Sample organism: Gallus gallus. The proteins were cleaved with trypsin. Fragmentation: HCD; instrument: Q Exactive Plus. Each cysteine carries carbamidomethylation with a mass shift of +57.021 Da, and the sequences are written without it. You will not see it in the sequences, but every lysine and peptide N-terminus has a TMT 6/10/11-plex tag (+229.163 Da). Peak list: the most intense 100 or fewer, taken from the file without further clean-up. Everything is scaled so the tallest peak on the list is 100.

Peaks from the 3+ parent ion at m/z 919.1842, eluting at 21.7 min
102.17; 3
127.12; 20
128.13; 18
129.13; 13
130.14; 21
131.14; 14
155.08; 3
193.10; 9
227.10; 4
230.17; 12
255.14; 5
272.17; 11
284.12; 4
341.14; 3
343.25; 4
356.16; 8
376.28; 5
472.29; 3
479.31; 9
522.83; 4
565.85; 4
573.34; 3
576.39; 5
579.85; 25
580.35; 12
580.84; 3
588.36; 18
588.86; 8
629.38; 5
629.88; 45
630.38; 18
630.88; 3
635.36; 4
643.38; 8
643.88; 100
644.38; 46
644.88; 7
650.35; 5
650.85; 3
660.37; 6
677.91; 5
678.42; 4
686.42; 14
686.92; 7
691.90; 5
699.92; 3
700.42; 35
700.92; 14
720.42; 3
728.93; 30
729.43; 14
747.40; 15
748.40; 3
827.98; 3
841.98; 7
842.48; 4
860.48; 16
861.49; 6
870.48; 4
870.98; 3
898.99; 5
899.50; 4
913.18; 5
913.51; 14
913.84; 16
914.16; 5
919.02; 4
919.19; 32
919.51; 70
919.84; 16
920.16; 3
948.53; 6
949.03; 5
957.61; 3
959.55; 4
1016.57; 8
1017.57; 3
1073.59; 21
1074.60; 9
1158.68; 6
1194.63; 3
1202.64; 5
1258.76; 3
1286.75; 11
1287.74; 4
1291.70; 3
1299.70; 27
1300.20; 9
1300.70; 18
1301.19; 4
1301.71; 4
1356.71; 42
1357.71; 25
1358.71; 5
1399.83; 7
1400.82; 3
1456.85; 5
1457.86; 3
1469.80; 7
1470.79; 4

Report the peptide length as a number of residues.
Peptide length = 22 residues.

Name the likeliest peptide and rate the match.
IKQESNQIGPEGGVLSSTTVPR
Confidence: 99%

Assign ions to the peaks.
- tag reporter, 127.12
- tag reporter, 128.13
- tag reporter, 129.13
- tag reporter, 130.14
- tag reporter, 131.14
- internal-GP, 155.08
- internal-PE, 227.10
- cleaved tag, 230.17
- y2-NH3, 255.14
- y2, 272.17
- internal-GPE, 284.12
- internal-GPEG, 341.14
- b1, 343.25
- y4, 472.29
- b4²⁺, 479.31
- b5²⁺, 522.83
- y5, 573.34
- b6²⁺, 579.85
- b6²⁺ M+1, 580.35
- b6²⁺ M+2, 580.84
- b7-NH3²⁺, 635.36
- b7²⁺, 643.88
- b7²⁺ M+1, 644.38
- b7²⁺ M+2, 644.88
- y13²⁺, 650.35
- y13²⁺ M+1, 650.85
- y6, 660.37
- b8-NH3²⁺, 691.90
- b8²⁺, 700.42
- b8²⁺ M+1, 700.92
- b9²⁺, 728.93
- b9²⁺ M+1, 729.43
- y7, 747.40
- y7 M+1, 748.40
- b11²⁺, 841.98
- b11²⁺ M+1, 842.48
- y8, 860.48
- y8 M+1, 861.49
- b12²⁺, 870.48
- b12²⁺ M+1, 870.98
- b13²⁺, 898.99
- b13²⁺ M+1, 899.50
- precursor-H2O³⁺, 913.18
- precursor-NH3³⁺, 913.51
- precursor-NH3³⁺ M+1, 913.84
- b14²⁺, 948.53
- b14²⁺ M+1, 949.03
- b4, 957.61
- y9, 959.55
- y10, 1016.57
- y10 M+1, 1017.57
- y11, 1073.59
- y11 M+1, 1074.60
- b6, 1158.68
- y12, 1202.64
- a7, 1258.76
- b7, 1286.75
- y13, 1299.70
- y13 M+1, 1300.70
- y13 M+2, 1301.71
- y14, 1356.71
- y14 M+1, 1357.71
- y14 M+2, 1358.71
- b8, 1399.83
- b9, 1456.85
- b9 M+1, 1457.86
- y15, 1469.80
- y15 M+1, 1470.79

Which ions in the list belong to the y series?
y2, y4, y5, y6, y7, y8, y9, y10, y11, y12, y13, y14 and y15.